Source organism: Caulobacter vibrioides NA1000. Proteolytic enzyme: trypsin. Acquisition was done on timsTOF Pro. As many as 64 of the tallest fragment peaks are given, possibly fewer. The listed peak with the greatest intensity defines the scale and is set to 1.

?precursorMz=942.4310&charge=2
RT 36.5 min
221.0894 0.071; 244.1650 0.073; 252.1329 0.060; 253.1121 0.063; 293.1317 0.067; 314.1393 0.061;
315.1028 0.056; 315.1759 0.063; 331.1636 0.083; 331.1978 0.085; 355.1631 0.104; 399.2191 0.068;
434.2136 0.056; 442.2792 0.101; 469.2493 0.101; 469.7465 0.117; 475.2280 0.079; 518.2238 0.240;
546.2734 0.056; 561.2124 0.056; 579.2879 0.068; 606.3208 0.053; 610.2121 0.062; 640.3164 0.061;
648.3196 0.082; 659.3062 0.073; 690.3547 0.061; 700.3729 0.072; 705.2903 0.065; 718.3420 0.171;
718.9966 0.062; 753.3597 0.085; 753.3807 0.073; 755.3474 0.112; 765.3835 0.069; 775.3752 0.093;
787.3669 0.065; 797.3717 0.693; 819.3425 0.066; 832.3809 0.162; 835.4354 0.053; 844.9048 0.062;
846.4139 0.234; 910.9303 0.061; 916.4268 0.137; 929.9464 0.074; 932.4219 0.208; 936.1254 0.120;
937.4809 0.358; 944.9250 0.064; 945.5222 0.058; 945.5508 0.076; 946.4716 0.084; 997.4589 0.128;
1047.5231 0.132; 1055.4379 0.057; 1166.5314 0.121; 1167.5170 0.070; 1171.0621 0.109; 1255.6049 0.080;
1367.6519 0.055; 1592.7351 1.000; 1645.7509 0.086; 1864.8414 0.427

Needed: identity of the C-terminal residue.
Lysine, written K.

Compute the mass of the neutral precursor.
From (m/z − 1.00728) × 2 we get 1882.847 Da.

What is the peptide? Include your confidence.
YGAPESLSYYM[Oxidation]FQSPK, probability 0.99

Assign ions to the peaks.
221.0894	b2
244.1650	y2
331.1978	y3
355.1631	GAPE internal
518.2238	b5
606.3208	y5
640.3164	y10^2
718.3420	b7
753.3597	y6
787.3669	b8-H2O
832.3809	y14^2
916.4268	y7
1166.5314	y9
1592.7351	y13
1645.7509	y14-H2O

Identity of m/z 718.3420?
mz=718.3420; ion=b7; description=the first 7 residues (YGAPESL), charge 1+

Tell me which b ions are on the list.
b2, b5 and b7.

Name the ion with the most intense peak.
That's y13 at m/z 1592.7351, in other words the last 13 residues (PESLSYYMFQSPK), charge 1+.

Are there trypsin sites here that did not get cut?
No missed sites.